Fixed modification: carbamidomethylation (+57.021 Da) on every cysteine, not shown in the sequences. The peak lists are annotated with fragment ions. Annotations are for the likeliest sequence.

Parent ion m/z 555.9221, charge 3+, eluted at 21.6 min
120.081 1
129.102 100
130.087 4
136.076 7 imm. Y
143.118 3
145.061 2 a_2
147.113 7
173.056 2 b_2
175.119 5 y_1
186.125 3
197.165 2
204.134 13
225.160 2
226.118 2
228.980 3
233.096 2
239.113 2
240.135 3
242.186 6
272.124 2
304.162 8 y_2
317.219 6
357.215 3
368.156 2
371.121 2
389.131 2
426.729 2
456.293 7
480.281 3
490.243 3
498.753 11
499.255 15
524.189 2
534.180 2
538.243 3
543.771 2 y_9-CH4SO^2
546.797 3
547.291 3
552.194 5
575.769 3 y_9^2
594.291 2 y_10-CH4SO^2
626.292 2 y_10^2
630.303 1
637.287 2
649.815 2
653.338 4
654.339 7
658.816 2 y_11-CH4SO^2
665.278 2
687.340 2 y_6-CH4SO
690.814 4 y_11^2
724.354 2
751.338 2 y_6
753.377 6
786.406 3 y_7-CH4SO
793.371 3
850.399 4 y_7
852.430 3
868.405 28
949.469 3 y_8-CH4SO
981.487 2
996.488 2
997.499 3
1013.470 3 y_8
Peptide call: DGIETHYVGM(+15.99)KDER
Confidence in the match: 90%
Bonds covered: 9 of 13
Neutral mass: 1664.744 Da
Likely interfering peptide: LKDGSEYIGK (2+, m/z 555.30): y_1 147.113, y_2 204.134, b_2 242.186, y_3 317.219, b_3 357.215, y_4 480.281, y_7 753.377, b_7 793.371, y_8 868.405

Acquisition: Sample details: organism: Metallosphaera javensis; material: whole cells; treatment: none (host monoculture). The proteins underwent trypsin digestion. Tandem mass spectra were obtained on Orbitrap Exploris 480 by means of HCD fragmentation.